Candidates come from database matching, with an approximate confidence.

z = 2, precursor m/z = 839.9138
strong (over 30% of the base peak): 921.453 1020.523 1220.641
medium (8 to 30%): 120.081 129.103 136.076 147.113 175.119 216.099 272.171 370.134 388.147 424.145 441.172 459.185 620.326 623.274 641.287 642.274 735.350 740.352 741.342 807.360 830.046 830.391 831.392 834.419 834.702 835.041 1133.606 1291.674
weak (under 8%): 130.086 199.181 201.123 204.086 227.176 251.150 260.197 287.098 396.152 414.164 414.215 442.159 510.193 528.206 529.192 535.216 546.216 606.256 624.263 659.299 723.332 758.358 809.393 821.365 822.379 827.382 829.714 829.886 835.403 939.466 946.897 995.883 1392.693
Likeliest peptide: GDNTASLVSVDSGSEIK (secure)
Mods: none | Elemental formula: C68H115N19O30 | Theoretical neutral mass: 1677.8057 Da | Bonds covered: 11 of 16 | Source protein: Hydroxylysine kinase (HYKK, A2RU49) | Protein positions: 103-119 | Taxon: Homo sapiens | Precursor neutral mass: 1677.813 Da
Explained peaks:
921.453	y9
1020.523	y10
1220.641	y12
1291.674	y13
735.350	y7
1133.606	y11
834.419	y8
129.103	y1-H2O
441.172	b5-H2O
620.326	y6
388.147	b4
459.185	b5
147.113	y1
641.287	b7-H2O
642.274	b7-NH3
740.352	b8-H2O
831.392	parent-NH3++
741.342	b8-NH3
216.099	internal-NT
370.134	b4-H2O
528.206	b6-H2O
659.299	b7
287.098	b3
546.216	b6
529.192	b6-NH3
827.382	b9-H2O
201.123	internal-SL
260.197	y2
442.159	b5-NH3
130.086	y1-NH3

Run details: The specimen is from Homo sapiens. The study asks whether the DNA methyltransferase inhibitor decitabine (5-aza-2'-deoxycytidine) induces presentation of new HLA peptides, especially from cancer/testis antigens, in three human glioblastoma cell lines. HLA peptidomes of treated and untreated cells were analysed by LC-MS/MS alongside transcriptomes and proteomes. Fragmented using HCD.